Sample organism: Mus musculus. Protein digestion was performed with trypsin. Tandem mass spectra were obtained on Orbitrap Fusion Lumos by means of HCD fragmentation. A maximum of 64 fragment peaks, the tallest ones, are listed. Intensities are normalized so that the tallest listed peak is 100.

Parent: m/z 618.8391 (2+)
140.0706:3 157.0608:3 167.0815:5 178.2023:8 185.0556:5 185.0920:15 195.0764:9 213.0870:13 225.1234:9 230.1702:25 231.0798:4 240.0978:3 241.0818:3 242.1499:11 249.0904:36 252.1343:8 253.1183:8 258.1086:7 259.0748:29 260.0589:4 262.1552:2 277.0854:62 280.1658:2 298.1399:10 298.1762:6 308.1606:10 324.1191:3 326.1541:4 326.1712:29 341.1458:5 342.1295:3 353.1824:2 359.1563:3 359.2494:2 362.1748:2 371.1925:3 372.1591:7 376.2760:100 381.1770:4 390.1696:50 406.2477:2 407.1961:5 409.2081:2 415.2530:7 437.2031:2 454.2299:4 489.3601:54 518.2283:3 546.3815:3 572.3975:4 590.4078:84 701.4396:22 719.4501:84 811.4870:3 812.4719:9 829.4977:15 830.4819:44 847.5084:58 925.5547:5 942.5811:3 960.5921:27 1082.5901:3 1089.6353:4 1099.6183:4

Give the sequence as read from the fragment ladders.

The 2+ precursor ion, m/z 618.8391, has neutral mass 1235.664 Da.

y series | from C-terminus | start H2O + H+ (19.018):
y1 376.2760: +357.2582 = K(+229.16)
y2 489.3601: +113.0841 = L/I
y3 590.4078: +101.0477 = T
y4 719.4501: +129.0423 = E
y5 847.5084: +128.0583 = Q
y6 960.5921: +113.0837 = L/I
y7 1089.6353: +129.0432 = E
The whole peptide (MH+) lies 147.04 above the last y ion, matching M(+15.99)

b ladder as read from the N-terminus, with a proton (1.007) as the base:
b2 277.0854: +276.0781 = a gap, perhaps E + M(+15.99)
b3 390.1696: +113.0842 = L/I
b4 518.2283: +128.0587 = Q

It matches M(ox)ELQETIK(tmt), which is 1235.663 Da by calculation. The steps do not tell L from I, so the letters chosen there are not shown by the ladders.

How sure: high
Annotation:
213.0870,b2-CH4SO
230.1702,tag ion
240.0978,internal QE-H2O
242.1499,internal LQ
249.0904,a2
258.1086,internal QE
259.0748,b2-H2O
277.0854,b2
326.1712,b3-CH4SO
341.1458,internal QET-H2O
353.1824,internal ELQ-H2O
359.1563,internal QET
359.2494,y1-NH3
362.1748,a3
371.1925,internal ELQ
372.1591,b3-H2O
376.2760,y1
390.1696,b3
415.2530,y5-H2O++
454.2299,b4-CH4SO
489.3601,y2
518.2283,b4
572.3975,y3-H2O
590.4078,y3
701.4396,y4-H2O
719.4501,y4
829.4977,y5-H2O
830.4819,y5-NH3
847.5084,y5
942.5811,y6-H2O
960.5921,y6
1089.6353,y7